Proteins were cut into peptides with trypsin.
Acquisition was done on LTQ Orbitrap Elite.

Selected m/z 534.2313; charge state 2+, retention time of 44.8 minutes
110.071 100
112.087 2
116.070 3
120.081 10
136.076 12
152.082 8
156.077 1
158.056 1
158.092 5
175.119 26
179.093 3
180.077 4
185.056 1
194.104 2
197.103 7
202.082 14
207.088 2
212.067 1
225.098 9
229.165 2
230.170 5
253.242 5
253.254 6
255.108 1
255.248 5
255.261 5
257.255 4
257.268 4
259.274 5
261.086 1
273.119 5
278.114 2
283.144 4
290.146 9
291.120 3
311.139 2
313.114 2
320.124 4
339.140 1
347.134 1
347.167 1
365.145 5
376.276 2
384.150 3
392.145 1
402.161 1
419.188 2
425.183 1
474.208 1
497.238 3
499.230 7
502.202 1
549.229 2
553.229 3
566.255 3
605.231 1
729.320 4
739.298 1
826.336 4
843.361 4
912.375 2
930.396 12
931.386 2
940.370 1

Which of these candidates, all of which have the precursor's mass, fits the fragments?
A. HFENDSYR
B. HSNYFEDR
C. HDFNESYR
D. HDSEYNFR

Option B. Series b and y, matched ions: 2 for A, 10 for B, 2 for C and 2 for D.

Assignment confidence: near certain
Identified fragments: H immonium at 110.071; R-NH3 immonium at 112.087; F immonium at 120.081; Y immonium at 136.076; y1-NH3 at 158.092; y1 at 175.119; a2 at 197.103; int SN at 202.082; b2-H2O at 207.088; b2 at 225.098; y2-NH3 at 273.119; int NY at 278.114; int YF-CO at 283.144; y2 at 290.146; int YF at 311.139; b3 at 339.140; int SNY-H2O at 347.134; int SNY at 365.145; int FED at 392.145; y3-NH3 at 402.161; y3 at 419.188; int NYF at 425.183; a4 at 474.208; b4 at 502.202; y4-NH3 at 549.229; y4 at 566.255; y5 at 729.320; y6-NH3 at 826.336; y6 at 843.361; y7-H2O at 912.375; y7 at 930.396